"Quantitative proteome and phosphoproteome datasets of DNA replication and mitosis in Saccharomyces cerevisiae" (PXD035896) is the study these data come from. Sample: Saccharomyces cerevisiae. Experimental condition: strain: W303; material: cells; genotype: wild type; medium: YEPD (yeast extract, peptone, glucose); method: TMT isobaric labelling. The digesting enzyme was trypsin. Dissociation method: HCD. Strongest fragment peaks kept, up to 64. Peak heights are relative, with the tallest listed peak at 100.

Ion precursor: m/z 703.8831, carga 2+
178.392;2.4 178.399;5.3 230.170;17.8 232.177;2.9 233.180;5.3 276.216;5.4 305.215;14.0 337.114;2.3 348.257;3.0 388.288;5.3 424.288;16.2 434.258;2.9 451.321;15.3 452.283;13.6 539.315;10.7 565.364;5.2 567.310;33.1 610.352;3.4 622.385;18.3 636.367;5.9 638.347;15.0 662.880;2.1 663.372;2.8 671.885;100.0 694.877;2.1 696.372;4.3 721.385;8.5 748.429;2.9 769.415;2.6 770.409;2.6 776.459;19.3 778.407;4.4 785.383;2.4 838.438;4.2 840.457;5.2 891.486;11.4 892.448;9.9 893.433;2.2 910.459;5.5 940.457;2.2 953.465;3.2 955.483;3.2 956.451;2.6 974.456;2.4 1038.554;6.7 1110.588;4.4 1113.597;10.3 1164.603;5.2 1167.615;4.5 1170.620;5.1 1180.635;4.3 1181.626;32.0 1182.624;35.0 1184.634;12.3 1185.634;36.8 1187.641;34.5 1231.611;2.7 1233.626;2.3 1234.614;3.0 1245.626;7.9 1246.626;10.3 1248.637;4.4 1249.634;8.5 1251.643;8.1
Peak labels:
451.321: y1 +K[TMTpro]
565.364: y2 +N
622.385: y3 +G
769.415: y4 +M[Oxidation]
840.457: y5 +A
955.483: y6 +D
452.283: b1 +[TMTpro]-F
567.310: b2 +D
638.347: b3 +A
785.383: b4 +M[Oxidation]
956.451: b6 +GN
776.459: y5-64
891.486: y6-64
721.385: b4-64
778.407: b5-64
892.448: b6-64
424.288: a1
539.315: a2
610.352: a3
671.885: prec-64^2
694.877: prec-18^2
305.215: cleaved tag
ID: [TMTpro]-FDAM[Oxidation]GNK[TMTpro] (almost certain)
PTMs: a TMTpro tag on the N-terminus, oxidation on M4 and a TMTpro tag on K7 | Formula: C49[13C]14H101N11[15N]4O18S | Calculated monoisotopic mass: 1405.7521 Da | Precursor mass error: -0.3 ppm | Share of listed intensity explained: 49% | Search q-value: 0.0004 | Precursor neutral mass: 1405.752 Da | Order taken from the database: none